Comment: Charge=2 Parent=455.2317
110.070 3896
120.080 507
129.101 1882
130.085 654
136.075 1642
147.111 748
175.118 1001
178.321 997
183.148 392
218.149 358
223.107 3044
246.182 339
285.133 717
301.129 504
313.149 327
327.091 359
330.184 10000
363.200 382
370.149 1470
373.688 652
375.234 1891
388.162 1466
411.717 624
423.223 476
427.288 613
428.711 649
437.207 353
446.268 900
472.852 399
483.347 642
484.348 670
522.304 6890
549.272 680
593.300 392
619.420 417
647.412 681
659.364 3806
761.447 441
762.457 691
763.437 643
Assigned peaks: [(175.118, "y1 +R"), (375.234, "y3 +VT"), (522.304, "y4 +F"), (659.364, "y5 +H"), (330.184, "y5^2+"), (411.717, "y6^2+ +Y"), (388.162, "b3 +SYH"), (370.149, "b3-18"), (223.107, "a2"), (285.133, "internal HF"), (301.129, "internal YH"), (110.070, "imm. H"), (120.080, "imm. F"), (136.075, "imm. Y")]
Candidate sequences:
* SYHFVTR | 99%
Molecular formula: C42H60N12O11
Monoisotopic mass: 908.4505 Da
Error: -1.8 ppm
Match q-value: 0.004
Precursor neutral mass: 908.449 Da

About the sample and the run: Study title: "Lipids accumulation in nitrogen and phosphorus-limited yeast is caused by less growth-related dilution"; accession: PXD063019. Organisms in this study: Yarrowia lipolytica and Rhodotorula toruloides. Sample details: strain: IFO0880; material: cells; method: label-free data-dependent acquisition, Orbitrap Fusion Lumos. The digest was prepared with trypsin. Fragmented by HCD.